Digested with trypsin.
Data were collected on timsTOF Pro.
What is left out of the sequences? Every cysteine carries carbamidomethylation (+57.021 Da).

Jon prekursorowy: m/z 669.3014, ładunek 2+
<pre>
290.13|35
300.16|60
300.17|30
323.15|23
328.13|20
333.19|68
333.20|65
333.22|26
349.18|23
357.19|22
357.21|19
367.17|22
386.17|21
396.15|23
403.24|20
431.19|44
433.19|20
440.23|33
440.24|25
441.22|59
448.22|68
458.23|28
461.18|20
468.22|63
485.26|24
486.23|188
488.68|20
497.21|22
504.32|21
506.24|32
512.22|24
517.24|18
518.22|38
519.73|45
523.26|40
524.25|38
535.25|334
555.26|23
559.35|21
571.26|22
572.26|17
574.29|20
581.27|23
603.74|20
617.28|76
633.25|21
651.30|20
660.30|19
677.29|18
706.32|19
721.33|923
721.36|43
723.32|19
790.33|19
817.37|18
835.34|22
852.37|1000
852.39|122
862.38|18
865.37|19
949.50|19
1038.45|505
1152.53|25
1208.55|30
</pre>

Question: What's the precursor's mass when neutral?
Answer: In daltons, 1336.588, from (m/z − 1.00728) × 2.

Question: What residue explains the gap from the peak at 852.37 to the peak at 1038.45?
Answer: For a gap of 186.08, the match is tryptophan (W), with residue mass 186.08.

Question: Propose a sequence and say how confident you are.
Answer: EGLWMWSDGTR [0.99]

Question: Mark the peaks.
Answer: [(333.19, "y3"), (448.22, "y4"), (535.25, "y5"), (721.33, "y6"), (852.37, "y7"), (1038.45, "y8"), (519.73, "y8++"), (1208.55, "y10"), (300.16, "b3"), (486.23, "b4"), (617.28, "b5"), (431.19, "y4-NH3"), (517.24, "y5-H2O"), (518.22, "y5-NH3"), (835.34, "y7-NH3"), (468.22, "b4-H2O"), (660.30, "prec-H2O++"), (300.17, "int. LW"), (357.19, "int. GLW")]